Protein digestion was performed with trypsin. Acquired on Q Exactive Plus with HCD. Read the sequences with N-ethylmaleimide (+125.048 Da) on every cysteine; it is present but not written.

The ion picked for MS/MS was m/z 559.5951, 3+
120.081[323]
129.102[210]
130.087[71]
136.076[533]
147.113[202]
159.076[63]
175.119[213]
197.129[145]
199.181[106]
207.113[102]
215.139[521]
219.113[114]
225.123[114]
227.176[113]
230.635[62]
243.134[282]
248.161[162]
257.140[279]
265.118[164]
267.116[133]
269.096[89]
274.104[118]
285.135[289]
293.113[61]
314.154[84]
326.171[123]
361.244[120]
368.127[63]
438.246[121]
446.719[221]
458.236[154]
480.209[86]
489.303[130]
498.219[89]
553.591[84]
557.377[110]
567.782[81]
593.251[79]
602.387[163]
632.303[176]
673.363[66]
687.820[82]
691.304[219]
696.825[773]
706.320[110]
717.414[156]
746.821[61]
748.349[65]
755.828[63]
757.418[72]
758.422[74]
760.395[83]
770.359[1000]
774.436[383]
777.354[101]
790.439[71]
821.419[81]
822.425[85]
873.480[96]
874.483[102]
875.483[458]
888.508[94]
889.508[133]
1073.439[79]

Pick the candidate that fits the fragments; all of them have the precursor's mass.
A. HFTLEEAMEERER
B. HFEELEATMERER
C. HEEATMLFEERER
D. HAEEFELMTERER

B fits best.

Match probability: 99%
Fragment ions:
120.08	immonium F
175.12	y1
230.64	y3²⁺
257.14	a2
285.14	b2
446.72	y7²⁺
553.59	parent-H2O³⁺
567.78	y9²⁺
632.30	y10²⁺
687.82	y11-H2O²⁺
696.83	y11²⁺
770.36	y12²⁺